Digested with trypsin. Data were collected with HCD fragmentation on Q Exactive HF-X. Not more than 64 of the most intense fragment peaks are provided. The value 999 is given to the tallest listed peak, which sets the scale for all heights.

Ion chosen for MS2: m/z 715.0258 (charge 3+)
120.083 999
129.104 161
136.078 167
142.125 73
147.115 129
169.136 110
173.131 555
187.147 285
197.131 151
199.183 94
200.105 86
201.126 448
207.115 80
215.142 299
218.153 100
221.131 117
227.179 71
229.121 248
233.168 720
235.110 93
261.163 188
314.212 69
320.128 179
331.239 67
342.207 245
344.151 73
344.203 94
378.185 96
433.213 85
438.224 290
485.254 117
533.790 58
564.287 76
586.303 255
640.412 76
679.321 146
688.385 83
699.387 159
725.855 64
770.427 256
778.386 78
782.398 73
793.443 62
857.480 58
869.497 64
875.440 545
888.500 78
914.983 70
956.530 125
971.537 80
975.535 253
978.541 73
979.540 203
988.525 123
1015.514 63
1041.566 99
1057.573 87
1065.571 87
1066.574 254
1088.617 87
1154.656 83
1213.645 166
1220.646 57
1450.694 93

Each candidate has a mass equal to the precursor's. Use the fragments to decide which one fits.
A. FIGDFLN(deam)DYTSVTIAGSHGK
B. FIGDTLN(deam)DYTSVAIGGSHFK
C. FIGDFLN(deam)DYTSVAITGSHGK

C, sequence FIGDFLN(deam)DYTSVAITGSHGK. For the b and y ions, the match counts are 12 for A, 3 for B and 14 for C.

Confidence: 95%
Fragment matches: 120.083: imm. F | 233.168: a2 | 770.427: y8 | 586.303: y6 | 261.163: b2 | 320.128: int(GDF) | 136.078: imm. Y | 129.104: y1-H2O | 699.387: y7 | 147.115: y1 | 956.530: y10 | 485.254: y5 | 1450.694: y14 | 1057.573: y11 | 433.213: b4 | 344.151: int(LN(deam)D) | 782.398: y15++ | 725.855: y14++ | 869.497: y9 | 1220.646: y12